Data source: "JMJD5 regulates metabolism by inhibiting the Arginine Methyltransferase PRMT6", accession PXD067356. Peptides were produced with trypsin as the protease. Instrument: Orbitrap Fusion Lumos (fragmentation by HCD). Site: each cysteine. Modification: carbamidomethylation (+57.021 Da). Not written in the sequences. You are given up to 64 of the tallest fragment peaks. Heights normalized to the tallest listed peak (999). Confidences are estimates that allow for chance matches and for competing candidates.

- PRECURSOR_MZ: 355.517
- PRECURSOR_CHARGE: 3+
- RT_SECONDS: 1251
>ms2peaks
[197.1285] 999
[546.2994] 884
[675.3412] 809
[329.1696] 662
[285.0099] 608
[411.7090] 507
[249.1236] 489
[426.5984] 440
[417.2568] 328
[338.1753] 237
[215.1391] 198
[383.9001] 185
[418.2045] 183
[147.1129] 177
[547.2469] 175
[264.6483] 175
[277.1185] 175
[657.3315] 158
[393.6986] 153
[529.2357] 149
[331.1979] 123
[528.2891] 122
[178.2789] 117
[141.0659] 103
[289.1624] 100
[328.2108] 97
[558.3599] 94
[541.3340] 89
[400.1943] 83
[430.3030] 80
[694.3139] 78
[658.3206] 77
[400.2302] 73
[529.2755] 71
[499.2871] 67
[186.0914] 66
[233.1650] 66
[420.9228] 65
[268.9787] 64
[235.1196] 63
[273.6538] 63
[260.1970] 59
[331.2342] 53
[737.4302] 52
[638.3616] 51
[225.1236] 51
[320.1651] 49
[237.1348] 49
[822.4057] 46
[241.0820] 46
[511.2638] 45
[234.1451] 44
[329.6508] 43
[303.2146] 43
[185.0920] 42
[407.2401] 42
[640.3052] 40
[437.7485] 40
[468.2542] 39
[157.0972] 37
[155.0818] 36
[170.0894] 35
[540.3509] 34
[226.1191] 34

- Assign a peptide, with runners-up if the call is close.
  {"ELFEENRK": "99%"}

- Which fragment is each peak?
  147.1129 y1
215.1391 a2
225.1236 b2-H2O
249.1236 internal FE-CO
264.6483 y4-H2O++
273.6538 y4++
277.1185 internal FE
303.2146 y2
329.1696 y5-H2O++
338.1753 y5++
400.1943 internal ENR
400.2302 y3-NH3
411.7090 y6++
417.2568 y3
468.2542 y7++
528.2891 y4-H2O
529.2357 internal EENR
529.2755 y4-NH3
546.2994 y4
657.3315 y5-H2O
658.3206 y5-NH3
675.3412 y5
822.4057 y6

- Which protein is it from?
  Protein TASOR (TASOR, Q9UK61, Homo sapiens), residues 621 to 628.